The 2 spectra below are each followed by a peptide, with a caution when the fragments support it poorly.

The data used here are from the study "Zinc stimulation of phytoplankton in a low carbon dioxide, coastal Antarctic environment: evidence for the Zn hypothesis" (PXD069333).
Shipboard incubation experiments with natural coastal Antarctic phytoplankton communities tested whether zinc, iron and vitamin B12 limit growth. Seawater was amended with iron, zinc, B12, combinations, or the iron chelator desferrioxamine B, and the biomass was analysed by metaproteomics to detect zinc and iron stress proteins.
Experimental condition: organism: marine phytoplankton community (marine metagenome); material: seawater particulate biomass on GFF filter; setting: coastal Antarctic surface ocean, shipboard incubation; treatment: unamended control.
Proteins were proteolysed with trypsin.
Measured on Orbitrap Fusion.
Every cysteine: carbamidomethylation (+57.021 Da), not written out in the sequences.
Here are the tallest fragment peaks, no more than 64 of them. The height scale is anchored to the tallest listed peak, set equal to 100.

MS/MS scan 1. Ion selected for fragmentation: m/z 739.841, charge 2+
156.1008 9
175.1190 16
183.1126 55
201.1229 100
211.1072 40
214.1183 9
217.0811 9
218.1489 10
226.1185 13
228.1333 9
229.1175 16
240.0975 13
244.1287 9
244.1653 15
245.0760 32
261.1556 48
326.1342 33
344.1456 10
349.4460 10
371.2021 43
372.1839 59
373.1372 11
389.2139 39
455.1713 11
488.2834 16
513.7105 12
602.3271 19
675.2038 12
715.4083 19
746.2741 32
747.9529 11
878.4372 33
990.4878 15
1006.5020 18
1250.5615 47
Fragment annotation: y(2) +NK (261.1556); y(3) +Q (389.2139); y(4) +V (488.2834); y(5) +N (602.3271); y(6) +L (715.4083); y(7) +M[+31.9898] (878.4372); y(8) +Q (1006.5020); y(10) +DE (1250.5615); b(2) +EV (229.1175); b(3) +D (344.1456); y(2)-17 (244.1287); y(3)-18 (371.2021); y(3)-17 (372.1839); b(2)-18 (211.1072); b(3)-18 (326.1342); b(4)-18 (455.1713); b(6)-18 (746.2741); a(2) (201.1229); internal NV (214.1183); internal DE-28 (217.0811); internal LN (228.1333); internal DE (245.0760); internal DEQ (373.1372)
Candidate: EVDEQM[+31.9898]LNVQNK (confidence 70%); alternatively EVDEQM[+31.9898]INVQNK (confidence 20%)
I/L variants: identical fragment masses.

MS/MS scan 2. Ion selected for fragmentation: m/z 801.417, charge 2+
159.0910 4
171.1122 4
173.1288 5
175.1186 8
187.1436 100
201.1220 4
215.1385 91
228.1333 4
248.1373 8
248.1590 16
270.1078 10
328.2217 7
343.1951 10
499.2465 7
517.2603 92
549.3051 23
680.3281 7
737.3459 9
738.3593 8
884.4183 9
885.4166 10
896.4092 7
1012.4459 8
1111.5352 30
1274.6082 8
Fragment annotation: y(2) +TK (248.1590); y(5) +PGD (517.2603); y(6) +Y (680.3281); y(7) +G (737.3459); y(8) +F (884.4183); y(9)^2+ +I (499.2465); y(11) +GG (1111.5352); y(12) +Y (1274.6082); b(2) +TL (215.1385); b(3) +L (328.2217); a(2) (187.1436); internal GI (171.1122); internal GGI (228.1333); internal PGD (270.1078); y(8) M+1 (885.4166)
Candidate: TLLYGGIFGYPGDTK (confidence 75%); alternatively something else (confidence 25%)